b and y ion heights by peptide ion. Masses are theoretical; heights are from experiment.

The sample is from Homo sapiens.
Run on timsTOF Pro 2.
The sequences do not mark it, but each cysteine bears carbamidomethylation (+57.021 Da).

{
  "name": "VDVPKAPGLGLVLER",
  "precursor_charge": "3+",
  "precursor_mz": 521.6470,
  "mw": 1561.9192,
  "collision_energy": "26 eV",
  "mz": [258.661,411.224,417.246,439.261,467.771,516.314,524.313,576.859,610.356,625.385,629.398,686.420,732.433,764.430,934.536,953.578,1024.615],
  "h": [40,34,53,100,44,20,16,35,8,8,18,21,16,15,17,20,20],
  "assignment": ["y4^2+","b4","y3","b9^2+","b10^2+","y4","b11^2+","y11^2+","b6","y12^2+","y5","y6","y14^2+","b8","b10","y9","y10"]
}

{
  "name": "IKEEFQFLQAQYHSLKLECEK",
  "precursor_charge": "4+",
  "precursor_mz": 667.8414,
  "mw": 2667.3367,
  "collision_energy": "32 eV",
  "mz": [242.186,388.203,436.186,461.737,565.229,572.295,647.340,653.827,678.313,717.856,753.375,806.408,817.404,873.946,922.467,1006.524,1306.646],
  "h": [99,66,65,54,81,32,71,30,65,35,15,44,12,55,100,66,43],
  "assignment": ["b2","b6^2+","y3","b7^2+","y4","y9^2+","b5","y10^2+","y5","y11^2+","y12^2+","y6","y13^2+","y14^2+","b7","y8","y10"]
}

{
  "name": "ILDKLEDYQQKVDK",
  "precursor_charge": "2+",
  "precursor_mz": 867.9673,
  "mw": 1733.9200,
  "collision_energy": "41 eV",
  "mz": [262.140,470.297,583.381,712.424,745.420,827.451,908.484,1152.553,1246.631,1265.637,1374.726,1473.795],
  "h": [40,19,94,42,23,100,82,48,34,48,16,44],
  "assignment": ["y2","b4","b5","b6","y6","b7","y7","y9","b10","y10","b11","b12"]
}